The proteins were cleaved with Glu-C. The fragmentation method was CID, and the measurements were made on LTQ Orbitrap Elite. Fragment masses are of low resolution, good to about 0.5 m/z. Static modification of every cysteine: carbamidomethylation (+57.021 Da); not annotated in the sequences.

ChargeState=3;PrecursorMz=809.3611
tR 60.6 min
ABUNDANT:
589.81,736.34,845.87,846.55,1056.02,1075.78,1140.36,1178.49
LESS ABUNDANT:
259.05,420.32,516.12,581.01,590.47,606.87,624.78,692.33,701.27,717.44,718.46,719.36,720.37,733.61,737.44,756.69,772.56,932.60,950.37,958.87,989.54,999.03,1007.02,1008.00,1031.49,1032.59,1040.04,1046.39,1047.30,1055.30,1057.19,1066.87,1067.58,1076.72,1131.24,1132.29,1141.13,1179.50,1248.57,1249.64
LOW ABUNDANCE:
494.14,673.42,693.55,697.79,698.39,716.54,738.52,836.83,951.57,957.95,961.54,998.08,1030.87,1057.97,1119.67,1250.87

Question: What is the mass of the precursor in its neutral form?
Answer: With 1.00728 as the proton mass, (m/z − 1.00728) × 3 = 2425.061 Da.

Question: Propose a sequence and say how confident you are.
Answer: TTNPPPQPQASEPMEEDKTAEE, 99%

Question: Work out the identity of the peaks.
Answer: y(2)-H2O = 259.05; b(5)-NH3 = 494.14; y(10)++ = 589.81; b(12)++ = 624.78; b(13)++ = 673.42; y(6) = 692.33; y(12)++ = 697.79; b(7)-NH3 = 719.36; b(7)-NH3 isotope = 720.37; y(13)++ = 733.61; b(7) = 736.34; b(7) isotope = 737.44; y(15)++ = 845.87; y(8) = 950.37; y(8) isotope = 951.57; y(17)++ = 958.87; b(9) = 961.54; b(18)++ = 989.54; y(18)++ = 1007.02; b(19)++ = 1040.04; y(19)++ = 1055.30; b(20)-H2O++ or b(20)-NH3++ = 1066.87; b(20)++ = 1075.78; b(11) = 1119.67; b(21)++ = 1140.36; y(10) = 1178.49; y(10) isotope = 1179.50; b(12) = 1248.57

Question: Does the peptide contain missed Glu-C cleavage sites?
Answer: Yes: after E15, E16 and E21 (3 in all).

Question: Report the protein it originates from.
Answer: Heat shock protein sti1 homolog (sti1, Q9USI5), residues 230 to 251.

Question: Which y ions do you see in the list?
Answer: y6, y8, y10, y12, y13, y15, y17, y18 and y19.

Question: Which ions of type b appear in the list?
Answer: b7, b9, b11, b12, b13, b18, b19, b20 and b21.